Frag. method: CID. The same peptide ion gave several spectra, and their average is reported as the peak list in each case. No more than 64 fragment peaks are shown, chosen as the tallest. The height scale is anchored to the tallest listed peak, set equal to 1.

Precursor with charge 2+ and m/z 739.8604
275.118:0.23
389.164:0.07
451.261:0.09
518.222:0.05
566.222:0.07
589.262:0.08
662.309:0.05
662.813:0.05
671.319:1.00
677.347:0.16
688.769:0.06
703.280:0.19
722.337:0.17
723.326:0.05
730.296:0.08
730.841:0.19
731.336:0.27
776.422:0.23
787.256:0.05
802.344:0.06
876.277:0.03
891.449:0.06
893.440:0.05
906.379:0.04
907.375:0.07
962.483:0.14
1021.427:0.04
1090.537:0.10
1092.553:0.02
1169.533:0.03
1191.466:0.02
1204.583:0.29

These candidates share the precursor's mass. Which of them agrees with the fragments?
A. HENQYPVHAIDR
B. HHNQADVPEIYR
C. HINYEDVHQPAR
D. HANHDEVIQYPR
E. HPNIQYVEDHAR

It is B, HHNQADVPEIYR. Matched ions (b and y): 1 for A, 12 for B, 1 for C, 1 for D and 1 for E.

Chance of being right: 0.99
Fragment annotation:
b2 275.12
b3 389.16
y3 451.26
y11-H2O²⁺ 662.31
y11-NH3²⁺ 662.81
y11²⁺ 671.32
y5 677.35
b6 703.28
prec-H2O²⁺ 730.84
prec-NH3²⁺ 731.34
y6 776.42
b7 802.34
y7 891.45
y8 962.48
y9 1090.54
y10 1204.58